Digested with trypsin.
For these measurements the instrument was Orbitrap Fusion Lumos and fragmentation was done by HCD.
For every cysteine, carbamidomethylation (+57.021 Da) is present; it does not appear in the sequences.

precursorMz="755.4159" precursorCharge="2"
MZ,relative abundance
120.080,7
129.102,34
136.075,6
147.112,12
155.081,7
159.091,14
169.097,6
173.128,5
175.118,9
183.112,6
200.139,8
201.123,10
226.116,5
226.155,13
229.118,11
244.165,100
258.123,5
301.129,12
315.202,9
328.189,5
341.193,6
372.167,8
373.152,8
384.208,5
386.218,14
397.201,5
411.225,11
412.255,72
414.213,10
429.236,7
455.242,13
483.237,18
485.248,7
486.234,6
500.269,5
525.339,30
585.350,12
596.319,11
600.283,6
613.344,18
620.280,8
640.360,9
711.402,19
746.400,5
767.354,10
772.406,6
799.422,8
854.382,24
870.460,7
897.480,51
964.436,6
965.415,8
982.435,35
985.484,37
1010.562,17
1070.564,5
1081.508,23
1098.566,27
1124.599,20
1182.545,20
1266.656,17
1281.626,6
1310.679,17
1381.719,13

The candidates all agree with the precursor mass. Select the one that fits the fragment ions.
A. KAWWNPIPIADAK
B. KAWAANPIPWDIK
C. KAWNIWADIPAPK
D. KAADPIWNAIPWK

KAWNIWADIPAPK, option C.

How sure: 99%
Assigned peaks: y1-H2O 129.102, y1 147.112, imm(W) 159.091, internal PA 169.097, b2-NH3 183.112, b2 200.139, internal DI-CO 201.123, y2-H2O 226.155, internal DI 229.118, y2 244.165, internal AW 258.123, internal WN 301.129, y3 315.202, internal AWN 372.167, internal WAD 373.152, b3 386.218, y4 412.255, internal WNI 414.213, b4-NH3 483.237, internal AWNI 485.248, internal IWAD 486.234, y5 525.339, a5 585.350, b5-NH3 596.319, b5 613.344, y6 640.360, y7 711.402, p-H2O++ 746.400, b6 799.422, b7 870.460, y8 897.480, b8 985.484, y9 1010.562, b9 1098.566, y10 1124.599, b11 1266.656, y11 1310.679, y12 1381.719